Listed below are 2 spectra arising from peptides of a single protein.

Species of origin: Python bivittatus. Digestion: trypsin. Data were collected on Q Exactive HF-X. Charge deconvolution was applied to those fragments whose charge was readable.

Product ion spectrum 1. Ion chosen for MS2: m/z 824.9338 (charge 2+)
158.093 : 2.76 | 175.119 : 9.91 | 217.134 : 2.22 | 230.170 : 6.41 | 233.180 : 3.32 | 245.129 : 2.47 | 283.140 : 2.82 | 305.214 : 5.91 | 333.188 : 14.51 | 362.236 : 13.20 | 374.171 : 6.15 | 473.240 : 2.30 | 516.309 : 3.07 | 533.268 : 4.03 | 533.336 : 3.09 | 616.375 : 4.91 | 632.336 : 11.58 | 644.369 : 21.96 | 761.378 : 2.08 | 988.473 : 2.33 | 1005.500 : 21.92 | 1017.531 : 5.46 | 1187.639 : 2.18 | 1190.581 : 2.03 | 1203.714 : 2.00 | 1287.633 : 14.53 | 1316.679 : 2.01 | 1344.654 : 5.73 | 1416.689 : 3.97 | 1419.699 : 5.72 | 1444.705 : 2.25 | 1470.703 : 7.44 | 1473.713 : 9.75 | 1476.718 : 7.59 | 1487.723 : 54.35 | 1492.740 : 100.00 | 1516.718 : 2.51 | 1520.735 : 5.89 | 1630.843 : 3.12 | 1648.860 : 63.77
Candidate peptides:
1. [+304.2071]-GPGQPFEVAEGTR (prob. 99%)
Fragment ions: 1648.860 (precursor); 644.369 (b4); 1005.500 (y9); 1287.633 (y12); 333.188 (y3); 362.236 (b1); 632.336 (y6); 175.119 (y1); 374.171 (PFE internal); 305.214 (tag ion); 1017.531 (b7); 616.375 (a4); 533.268 (y5); 516.309 (b3); 283.140 (PGQ internal); 158.093 (y1-NH3); 988.473 (y9-NH3); 473.240 (PFEV internal); 1187.639 (b9); 761.378 (y7); 1190.581 (y11); 1316.679 (b10)

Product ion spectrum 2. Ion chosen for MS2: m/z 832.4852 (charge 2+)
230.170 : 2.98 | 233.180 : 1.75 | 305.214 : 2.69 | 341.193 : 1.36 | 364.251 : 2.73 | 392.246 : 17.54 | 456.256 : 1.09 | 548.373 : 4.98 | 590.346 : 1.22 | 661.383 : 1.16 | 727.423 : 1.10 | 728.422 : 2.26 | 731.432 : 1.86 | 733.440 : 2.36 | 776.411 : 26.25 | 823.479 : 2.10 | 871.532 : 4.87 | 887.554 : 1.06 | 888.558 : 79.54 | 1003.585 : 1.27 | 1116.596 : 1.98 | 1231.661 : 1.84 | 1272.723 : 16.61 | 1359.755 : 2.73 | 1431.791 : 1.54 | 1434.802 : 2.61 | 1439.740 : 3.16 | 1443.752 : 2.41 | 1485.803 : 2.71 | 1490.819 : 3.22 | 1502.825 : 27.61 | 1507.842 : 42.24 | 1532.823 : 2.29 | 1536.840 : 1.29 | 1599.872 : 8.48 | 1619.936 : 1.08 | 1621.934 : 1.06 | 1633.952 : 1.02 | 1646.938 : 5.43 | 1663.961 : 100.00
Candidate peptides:
1. [+304.2071]-SPTADPSRPK[+304.2071] (prob. 99%)
Fragment ions: 1663.961 (precursor); 888.558 (y5); 776.411 (b5); 392.246 (b1); 1272.723 (y9); 548.373 (y2); 871.532 (y5-NH3); 364.251 (a1); 305.214 (tag ion); 823.479 (precursor-H2O²⁺); 1116.596 (b8); 341.193 (PSR internal); 1003.585 (y6); 590.346 (b3); 661.383 (b4)

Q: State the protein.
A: Microtubule-associated protein (MAP4, A0A9F5IVT9).